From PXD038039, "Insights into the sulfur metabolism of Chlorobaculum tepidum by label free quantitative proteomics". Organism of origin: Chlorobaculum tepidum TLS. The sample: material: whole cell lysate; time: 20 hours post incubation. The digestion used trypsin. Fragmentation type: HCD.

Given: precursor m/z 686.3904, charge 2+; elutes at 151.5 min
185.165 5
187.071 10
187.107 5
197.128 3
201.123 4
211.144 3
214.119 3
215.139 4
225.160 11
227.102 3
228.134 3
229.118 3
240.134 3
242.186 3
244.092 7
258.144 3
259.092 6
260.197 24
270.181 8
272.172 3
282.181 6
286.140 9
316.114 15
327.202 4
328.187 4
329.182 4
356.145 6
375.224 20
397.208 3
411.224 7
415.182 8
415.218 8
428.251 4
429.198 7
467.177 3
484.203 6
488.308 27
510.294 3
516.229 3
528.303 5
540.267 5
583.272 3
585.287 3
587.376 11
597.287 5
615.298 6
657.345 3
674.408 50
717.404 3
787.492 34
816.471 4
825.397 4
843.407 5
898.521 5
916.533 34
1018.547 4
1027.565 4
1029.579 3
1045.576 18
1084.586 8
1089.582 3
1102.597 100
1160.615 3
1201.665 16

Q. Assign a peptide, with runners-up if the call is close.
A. {"GLVGEEISVLDLK": 0.99}

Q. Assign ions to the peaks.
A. 187.071 -> internal GE | 187.107 -> internal SV | 201.123 -> internal IS | 229.118 -> internal LD | 242.186 -> a3 | 259.092 -> internal EE | 260.197 -> y2 | 270.181 -> b3 | 286.140 -> internal VGE | 316.114 -> internal GEE | 327.202 -> b4 | 328.187 -> internal VLD | 375.224 -> y3 | 415.182 -> internal VGEE | 415.218 -> internal SVLD | 429.198 -> internal GEEI | 488.308 -> y4 | 585.287 -> b6 | 587.376 -> y5 | 674.408 -> y6 | 787.492 -> y7 | 898.521 -> y8-H2O | 916.533 -> y8 | 1027.565 -> y9-H2O | 1045.576 -> y9 | 1084.586 -> y10-H2O | 1102.597 -> y10 | 1201.665 -> y11

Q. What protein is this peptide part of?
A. Large ribosomal subunit protein uL15 (rplO, Q8KAJ0), residues 88 to 100.

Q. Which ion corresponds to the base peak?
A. m/z 1102.597 is assigned as y10, that is, the last 10 residues (GEEISVLDLK), charge 1+.

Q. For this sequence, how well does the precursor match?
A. The calculated m/z is 686.3901, so the error is +0.4 ppm.